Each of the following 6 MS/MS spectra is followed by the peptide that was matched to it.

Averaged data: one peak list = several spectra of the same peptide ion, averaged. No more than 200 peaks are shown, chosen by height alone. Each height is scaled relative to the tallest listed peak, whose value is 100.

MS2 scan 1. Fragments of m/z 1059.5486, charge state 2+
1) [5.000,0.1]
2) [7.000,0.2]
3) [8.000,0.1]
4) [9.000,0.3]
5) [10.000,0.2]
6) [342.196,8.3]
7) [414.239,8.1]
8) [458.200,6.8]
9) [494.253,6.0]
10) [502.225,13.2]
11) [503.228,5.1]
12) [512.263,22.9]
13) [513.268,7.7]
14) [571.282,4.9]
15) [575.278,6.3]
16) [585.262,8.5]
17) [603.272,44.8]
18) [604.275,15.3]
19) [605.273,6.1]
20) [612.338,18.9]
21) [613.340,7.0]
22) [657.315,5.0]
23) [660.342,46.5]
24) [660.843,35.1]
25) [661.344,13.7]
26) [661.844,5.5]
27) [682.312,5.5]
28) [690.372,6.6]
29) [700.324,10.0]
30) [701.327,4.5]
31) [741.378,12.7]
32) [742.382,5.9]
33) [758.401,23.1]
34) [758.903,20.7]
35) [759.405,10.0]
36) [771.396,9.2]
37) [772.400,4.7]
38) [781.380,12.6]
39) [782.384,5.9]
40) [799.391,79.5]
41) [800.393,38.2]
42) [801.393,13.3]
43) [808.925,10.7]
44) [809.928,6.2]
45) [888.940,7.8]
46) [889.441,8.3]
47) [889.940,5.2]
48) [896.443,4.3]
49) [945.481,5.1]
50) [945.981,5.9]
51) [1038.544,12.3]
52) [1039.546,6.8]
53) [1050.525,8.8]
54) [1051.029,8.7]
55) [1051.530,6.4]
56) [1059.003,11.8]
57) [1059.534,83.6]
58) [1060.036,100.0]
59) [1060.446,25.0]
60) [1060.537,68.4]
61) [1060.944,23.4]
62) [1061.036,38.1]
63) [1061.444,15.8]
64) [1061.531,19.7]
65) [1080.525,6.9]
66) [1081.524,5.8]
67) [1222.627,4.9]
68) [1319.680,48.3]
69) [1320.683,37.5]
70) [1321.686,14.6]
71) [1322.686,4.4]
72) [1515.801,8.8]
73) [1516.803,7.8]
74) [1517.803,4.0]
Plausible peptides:
1. DLLC[Carbamidomethyl]TPVPPSPTVEPTPAAR, probability 99%
Formula: C93H152N24O30S; Monoisotopic mass: 2117.0827 Da
Annotated peaks:
b3: 342.196
y4: 414.239
internal C[Carbamidomethyl]TPV: 458.200
b4: 502.225
b4+i: 503.228
a5: 575.278
b5-H2O: 585.262
b5: 603.272
b5+i: 604.275
b5+2i: 605.273
y6: 612.338
y6+i: 613.340
y13^2: 660.342
y13^2+i: 660.843
y13^2+2i: 661.344
y13^2+3i: 661.844
b6-H2O: 682.312
b6: 700.324
b6+i: 701.327
y7: 741.378
y7+i: 742.382
y15^2: 758.401
y15^2+i: 758.903
y15^2+2i: 759.405
a7: 771.396
a7+i: 772.400
b7-H2O: 781.380
b7-H2O+i: 782.384
b7: 799.391
b7+i: 800.393
b7+2i: 801.393
y16^2: 808.925
y17^2: 888.940
y17^2+i: 889.441
y17^2+2i: 889.940
b8: 896.443
y18^2: 945.481
y18^2+i: 945.981
y10: 1038.544
y10+i: 1039.546
prec-H2O^2: 1050.525
prec-H2O^2+i: 1051.029
prec-H2O^2+2i: 1051.530
prec^2: 1059.534
prec^2+i: 1060.036
prec^2+2i: 1060.537
prec^2+3i: 1061.036
b10: 1080.525
b10+i: 1081.524
y12: 1222.627
y13: 1319.680
y13+i: 1320.683
y13+2i: 1321.686
y13+3i: 1322.686
y15: 1515.801
y15+i: 1516.803
y15+2i: 1517.803

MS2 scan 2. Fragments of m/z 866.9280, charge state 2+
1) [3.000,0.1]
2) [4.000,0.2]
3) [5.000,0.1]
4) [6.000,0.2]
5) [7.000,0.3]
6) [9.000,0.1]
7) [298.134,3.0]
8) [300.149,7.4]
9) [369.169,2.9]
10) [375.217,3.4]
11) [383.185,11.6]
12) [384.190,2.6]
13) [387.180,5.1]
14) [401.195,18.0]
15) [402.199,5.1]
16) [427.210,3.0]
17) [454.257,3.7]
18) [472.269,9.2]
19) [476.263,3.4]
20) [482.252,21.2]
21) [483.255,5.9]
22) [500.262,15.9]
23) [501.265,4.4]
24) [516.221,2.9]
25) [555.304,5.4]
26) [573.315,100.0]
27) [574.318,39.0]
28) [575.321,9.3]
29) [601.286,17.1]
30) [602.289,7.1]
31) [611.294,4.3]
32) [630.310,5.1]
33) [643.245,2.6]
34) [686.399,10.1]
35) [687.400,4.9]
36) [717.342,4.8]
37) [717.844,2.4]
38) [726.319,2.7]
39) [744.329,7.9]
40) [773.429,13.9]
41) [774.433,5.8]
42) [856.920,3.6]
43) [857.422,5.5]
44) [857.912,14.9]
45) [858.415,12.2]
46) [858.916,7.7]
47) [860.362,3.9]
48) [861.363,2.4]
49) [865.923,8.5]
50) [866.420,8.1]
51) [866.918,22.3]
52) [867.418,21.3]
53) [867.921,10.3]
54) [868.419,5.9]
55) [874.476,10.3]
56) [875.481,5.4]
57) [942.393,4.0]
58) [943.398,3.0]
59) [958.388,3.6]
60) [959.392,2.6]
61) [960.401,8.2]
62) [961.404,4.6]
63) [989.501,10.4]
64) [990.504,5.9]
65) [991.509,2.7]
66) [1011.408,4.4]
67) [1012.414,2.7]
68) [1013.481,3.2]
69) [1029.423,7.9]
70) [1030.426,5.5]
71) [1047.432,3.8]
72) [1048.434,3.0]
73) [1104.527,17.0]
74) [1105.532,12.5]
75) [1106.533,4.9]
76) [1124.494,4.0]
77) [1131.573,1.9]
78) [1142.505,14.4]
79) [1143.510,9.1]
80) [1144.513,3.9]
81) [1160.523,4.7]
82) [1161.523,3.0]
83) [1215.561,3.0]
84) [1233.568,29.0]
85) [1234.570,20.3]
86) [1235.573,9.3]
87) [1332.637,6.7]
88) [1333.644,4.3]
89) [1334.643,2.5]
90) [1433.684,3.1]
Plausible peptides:
1. ALDTVEDDTSIPTEVK, probability 99%
Formula: C73H121N17O31; Monoisotopic mass: 1731.8414 Da
Annotated peaks:
b3: 300.149
y3: 375.217
b4-H2O: 383.185
b4-H2O+i: 384.190
b4: 401.195
b4+i: 402.199
internal PTEV: 427.210
a5: 472.269
y4: 476.263
b5-H2O: 482.252
b5-H2O+i: 483.255
b5: 500.262
b5+i: 501.265
y5-H2O: 555.304
y5: 573.315
y5+i: 574.318
y5+2i: 575.321
b6-H2O: 611.294
y6: 686.399
y6+i: 687.400
y13^2: 717.342
y13^2+i: 717.844
b7-H2O: 726.319
b7: 744.329
y7: 773.429
y7+i: 774.433
prec-H2O^2: 857.912
prec-H2O^2+i: 858.415
prec-H2O^2+2i: 858.916
prec^2: 866.918
prec^2+i: 867.418
prec^2+2i: 867.921
prec^2+3i: 868.419
y8: 874.476
y8+i: 875.481
b9-H2O: 942.393
b9-H2O+i: 943.398
b9: 960.401
b9+i: 961.404
y9: 989.501
y9+i: 990.504
y9+2i: 991.509
b10-H2O: 1029.423
b10-H2O+i: 1030.426
b10: 1047.432
b10+i: 1048.434
y10: 1104.527
y10+i: 1105.532
y10+2i: 1106.533
b11-H2O: 1142.505
b11-H2O+i: 1143.510
b11-H2O+2i: 1144.513
b11: 1160.523
b11+i: 1161.523
y11-H2O: 1215.561
y11: 1233.568
y11+i: 1234.570
y11+2i: 1235.573
y12: 1332.637
y12+i: 1333.644
y12+2i: 1334.643
y13: 1433.684

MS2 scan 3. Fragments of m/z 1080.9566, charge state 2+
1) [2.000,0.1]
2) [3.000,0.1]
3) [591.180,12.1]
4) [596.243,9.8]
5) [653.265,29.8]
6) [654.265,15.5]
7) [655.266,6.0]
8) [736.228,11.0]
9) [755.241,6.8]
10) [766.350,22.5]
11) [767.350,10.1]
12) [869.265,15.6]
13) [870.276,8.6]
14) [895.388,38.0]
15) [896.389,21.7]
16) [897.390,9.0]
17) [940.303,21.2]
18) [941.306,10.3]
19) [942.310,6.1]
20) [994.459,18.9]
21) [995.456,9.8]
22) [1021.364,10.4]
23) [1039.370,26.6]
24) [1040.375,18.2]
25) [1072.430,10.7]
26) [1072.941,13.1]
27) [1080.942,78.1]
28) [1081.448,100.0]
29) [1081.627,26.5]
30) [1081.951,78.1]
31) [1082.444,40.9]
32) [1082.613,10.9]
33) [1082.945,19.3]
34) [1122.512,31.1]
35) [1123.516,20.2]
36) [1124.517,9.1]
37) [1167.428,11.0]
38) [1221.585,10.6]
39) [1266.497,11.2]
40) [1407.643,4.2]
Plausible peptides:
1. DADSDSYDAVQVELGC[Carbamidomethyl]TMGK, probability 99%
Formula: C87H137N23O37S2; Monoisotopic mass: 2159.8987 Da
Annotated peaks:
b6: 591.180
y5: 596.243
y6: 653.265
y6+i: 654.265
y6+2i: 655.266
b7-H2O: 736.228
y7: 766.350
y7+i: 767.350
b8: 869.265
b8+i: 870.276
y8: 895.388
y8+i: 896.389
y8+2i: 897.390
b9: 940.303
b9+i: 941.306
b9+2i: 942.310
y9: 994.459
y9+i: 995.456
b10-H2O: 1021.364
b10: 1039.370
b10+i: 1040.375
prec-NH3^2: 1072.430
prec-NH3^2+i: 1072.941
prec^2: 1080.942
prec^2+i: 1081.448
prec^2+2i: 1081.951
prec^2+3i: 1082.444
y10: 1122.512
y10+i: 1123.516
y10+2i: 1124.517
b11: 1167.428
y11: 1221.585
b12: 1266.497
y13: 1407.643

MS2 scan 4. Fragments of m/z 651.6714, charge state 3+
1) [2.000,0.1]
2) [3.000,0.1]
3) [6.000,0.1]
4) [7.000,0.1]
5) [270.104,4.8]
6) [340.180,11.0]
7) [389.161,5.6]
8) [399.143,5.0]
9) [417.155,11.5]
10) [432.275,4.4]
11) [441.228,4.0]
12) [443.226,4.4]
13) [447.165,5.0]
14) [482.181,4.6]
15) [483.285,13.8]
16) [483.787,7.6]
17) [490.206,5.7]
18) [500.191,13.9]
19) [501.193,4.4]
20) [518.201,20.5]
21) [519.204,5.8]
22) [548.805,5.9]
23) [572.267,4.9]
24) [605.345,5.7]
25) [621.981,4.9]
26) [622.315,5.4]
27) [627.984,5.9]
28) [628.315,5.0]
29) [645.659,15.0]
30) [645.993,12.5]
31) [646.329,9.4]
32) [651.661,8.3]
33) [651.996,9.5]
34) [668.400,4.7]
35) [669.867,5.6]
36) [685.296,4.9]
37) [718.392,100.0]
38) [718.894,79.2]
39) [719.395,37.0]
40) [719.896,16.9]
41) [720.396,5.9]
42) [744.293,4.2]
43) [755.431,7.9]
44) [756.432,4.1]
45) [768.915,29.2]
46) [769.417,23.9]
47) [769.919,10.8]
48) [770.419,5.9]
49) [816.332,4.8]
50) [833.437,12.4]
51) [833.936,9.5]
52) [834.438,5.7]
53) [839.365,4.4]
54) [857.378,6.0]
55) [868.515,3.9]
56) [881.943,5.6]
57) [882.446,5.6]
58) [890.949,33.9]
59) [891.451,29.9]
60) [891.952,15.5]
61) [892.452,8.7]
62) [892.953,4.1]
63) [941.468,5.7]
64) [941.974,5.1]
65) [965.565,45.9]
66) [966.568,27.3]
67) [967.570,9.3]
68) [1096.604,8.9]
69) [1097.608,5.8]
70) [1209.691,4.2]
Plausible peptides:
1. ATDETPELMPLSHVLATK, probability 99%
Formula: C85H141N21O29S; Monoisotopic mass: 1951.9925 Da
Annotated peaks:
b3-H2O: 270.104
internal PEL: 340.180
a4: 389.161
b4-H2O: 399.143
b4: 417.155
y4: 432.275
internal TPEL: 441.228
internal TDET: 447.165
y9^2: 483.285
y9^2+i: 483.787
a5: 490.206
b5-H2O: 500.191
b5-H2O+i: 501.193
b5: 518.201
b5+i: 519.204
y10^2: 548.805
y11^2: 605.345
y17^3: 627.984
y17^3+i: 628.315
prec-H2O^3: 645.659
prec-H2O^3+i: 645.993
prec-H2O^3+2i: 646.329
prec^3: 651.661
prec^3+i: 651.996
y6: 668.400
y12^2: 669.867
y13^2: 718.392
y13^2+i: 718.894
y13^2+2i: 719.395
y13^2+3i: 719.896
b7: 744.293
y7: 755.431
y7+i: 756.432
y14^2: 768.915
y14^2+i: 769.417
y14^2+2i: 769.919
y14^2+3i: 770.419
y15^2: 833.437
y15^2+i: 833.936
y15^2+2i: 834.438
b8-H2O: 839.365
b8: 857.378
y8: 868.515
y16-H2O^2: 881.943
y16-H2O^2+i: 882.446
y16^2: 890.949
y16^2+i: 891.451
y16^2+2i: 891.952
y16^2+3i: 892.452
y17^2: 941.468
y17^2+i: 941.974
y9: 965.565
y9+i: 966.568
y9+2i: 967.570
y10: 1096.604
y10+i: 1097.608
y11: 1209.691

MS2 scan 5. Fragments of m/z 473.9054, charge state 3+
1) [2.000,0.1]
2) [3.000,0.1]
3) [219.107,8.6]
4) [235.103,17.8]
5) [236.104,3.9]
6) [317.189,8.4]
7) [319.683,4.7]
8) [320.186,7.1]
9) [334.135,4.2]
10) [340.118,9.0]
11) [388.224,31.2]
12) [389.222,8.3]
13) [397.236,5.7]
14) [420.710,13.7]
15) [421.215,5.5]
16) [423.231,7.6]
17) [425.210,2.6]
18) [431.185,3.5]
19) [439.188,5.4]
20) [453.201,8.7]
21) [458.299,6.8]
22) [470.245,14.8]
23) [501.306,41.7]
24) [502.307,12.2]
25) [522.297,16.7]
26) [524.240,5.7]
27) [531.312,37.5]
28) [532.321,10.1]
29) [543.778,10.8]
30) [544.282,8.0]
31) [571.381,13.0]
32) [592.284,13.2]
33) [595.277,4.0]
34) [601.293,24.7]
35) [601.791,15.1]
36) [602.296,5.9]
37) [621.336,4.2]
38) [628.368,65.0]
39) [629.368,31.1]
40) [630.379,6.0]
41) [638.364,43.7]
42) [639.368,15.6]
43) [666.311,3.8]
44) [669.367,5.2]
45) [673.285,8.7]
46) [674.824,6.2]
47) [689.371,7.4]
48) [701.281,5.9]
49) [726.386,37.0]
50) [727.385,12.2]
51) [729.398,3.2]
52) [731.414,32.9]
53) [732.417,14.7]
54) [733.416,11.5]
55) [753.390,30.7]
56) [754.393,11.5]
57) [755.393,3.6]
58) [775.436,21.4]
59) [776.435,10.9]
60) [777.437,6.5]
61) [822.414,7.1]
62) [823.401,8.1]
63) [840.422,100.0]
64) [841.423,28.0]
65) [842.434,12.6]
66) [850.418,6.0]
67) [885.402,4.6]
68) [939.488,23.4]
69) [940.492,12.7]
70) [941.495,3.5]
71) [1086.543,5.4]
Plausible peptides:
1. AFDFVSDHLAAAR, probability 99%
Formula: C64H94N18O19; Monoisotopic mass: 1418.6943 Da
Annotated peaks:
b2: 219.107
y3: 317.189
y6^2: 319.683
b3: 334.135
internal SDH: 340.118
y4: 388.224
y4+i: 389.222
y8^2: 420.710
y8^2+i: 421.215
internal VSDH: 439.188
internal SDHL: 453.201
y9^2: 470.245
y5: 501.306
y5+i: 502.307
y10^2: 543.778
y10^2+i: 544.282
y11-H2O^2: 592.284
y11^2: 601.293
y11^2+i: 601.791
y11^2+2i: 602.296
y6-NH3: 621.336
y6: 638.364
y6+i: 639.368
y12-NH3^2: 666.311
y12^2: 674.824
y7: 753.390
y7+i: 754.393
y7+2i: 755.393
y8-H2O: 822.414
y8-NH3: 823.401
y8: 840.422
y8+i: 841.423
y8+2i: 842.434
y9: 939.488
y9+i: 940.492
y9+2i: 941.495
y10: 1086.543

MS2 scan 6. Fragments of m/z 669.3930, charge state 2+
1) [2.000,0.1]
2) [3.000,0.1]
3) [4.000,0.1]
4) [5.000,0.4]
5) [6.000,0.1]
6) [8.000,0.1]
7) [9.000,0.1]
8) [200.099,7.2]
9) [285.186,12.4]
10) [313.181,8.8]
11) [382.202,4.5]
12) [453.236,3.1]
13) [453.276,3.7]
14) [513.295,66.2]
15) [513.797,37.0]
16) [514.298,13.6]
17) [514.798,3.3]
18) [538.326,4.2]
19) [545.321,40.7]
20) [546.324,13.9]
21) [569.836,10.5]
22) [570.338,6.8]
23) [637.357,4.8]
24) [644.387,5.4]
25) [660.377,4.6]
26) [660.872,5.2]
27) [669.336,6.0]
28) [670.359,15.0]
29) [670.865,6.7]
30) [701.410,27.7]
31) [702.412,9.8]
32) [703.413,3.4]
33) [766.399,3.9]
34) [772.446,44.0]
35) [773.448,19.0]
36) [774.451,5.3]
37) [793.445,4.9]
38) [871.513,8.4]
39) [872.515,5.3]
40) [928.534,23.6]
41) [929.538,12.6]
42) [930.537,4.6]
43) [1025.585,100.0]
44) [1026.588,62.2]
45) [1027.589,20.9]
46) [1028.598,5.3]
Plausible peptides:
1. AGALPGVAGVPTSLK, probability 99%
Formula: C60H104N16O18; Monoisotopic mass: 1336.7715 Da
Annotated peaks:
b3: 200.099
a4: 285.186
b4: 313.181
internal PGVAG: 382.202
y11^2: 513.295
y11^2+i: 513.797
y11^2+2i: 514.298
y11^2+3i: 514.798
y5: 545.321
y5+i: 546.324
y12^2: 569.836
y12^2+i: 570.338
b8: 637.357
y6: 644.387
prec-H2O^2: 660.377
prec-NH3^2: 660.872
y7: 701.410
y7+i: 702.412
y7+2i: 703.413
y8: 772.446
y8+i: 773.448
y8+2i: 774.451
b10: 793.445
y9: 871.513
y9+i: 872.515
y10: 928.534
y10+i: 929.538
y10+2i: 930.537
y11: 1025.585
y11+i: 1026.588
y11+2i: 1027.589
y11+3i: 1028.598

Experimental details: Sample organism: Zea mays. Precursor fragmentation: CID.